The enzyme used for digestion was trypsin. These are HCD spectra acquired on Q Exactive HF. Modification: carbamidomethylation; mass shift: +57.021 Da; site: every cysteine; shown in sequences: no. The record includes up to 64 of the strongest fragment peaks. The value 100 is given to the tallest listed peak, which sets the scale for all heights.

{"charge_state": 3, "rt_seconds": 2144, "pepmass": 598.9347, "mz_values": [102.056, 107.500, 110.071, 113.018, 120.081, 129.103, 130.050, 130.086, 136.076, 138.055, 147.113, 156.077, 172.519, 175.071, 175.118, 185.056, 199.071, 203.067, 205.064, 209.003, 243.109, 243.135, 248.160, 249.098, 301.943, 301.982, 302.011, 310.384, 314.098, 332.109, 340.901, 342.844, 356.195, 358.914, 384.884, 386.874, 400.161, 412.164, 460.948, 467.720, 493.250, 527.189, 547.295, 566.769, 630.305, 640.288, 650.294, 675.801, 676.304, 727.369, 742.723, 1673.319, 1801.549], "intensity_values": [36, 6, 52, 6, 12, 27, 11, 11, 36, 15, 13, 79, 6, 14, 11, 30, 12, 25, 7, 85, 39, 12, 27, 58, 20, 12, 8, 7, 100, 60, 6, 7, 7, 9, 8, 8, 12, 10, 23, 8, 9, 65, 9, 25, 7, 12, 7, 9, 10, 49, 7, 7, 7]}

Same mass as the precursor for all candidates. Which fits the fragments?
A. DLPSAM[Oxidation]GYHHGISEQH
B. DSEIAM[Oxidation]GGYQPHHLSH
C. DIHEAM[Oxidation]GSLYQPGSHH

B. Totals of matched b and y ions: 1 for A, 11 for B and 1 for C.

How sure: 0.99
Identified fragments: 102.056 [immonium E], 110.071 [immonium H], 136.076 [immonium Y], 156.077 [y1], 175.071 [a2], 185.056 [b2-H2O], 203.067 [b2], 205.064 [int(M[Oxidation]G)], 243.109 [y2], 243.135 [int(EI)], 314.098 [b3-H2O], 332.109 [b3], 356.195 [y3], 493.250 [y4], 566.769 [y10²⁺], 630.305 [y5], 640.288 [y11²⁺], 675.801 [y12²⁺], 676.304 [y12²⁺ 13C], 727.369 [y6]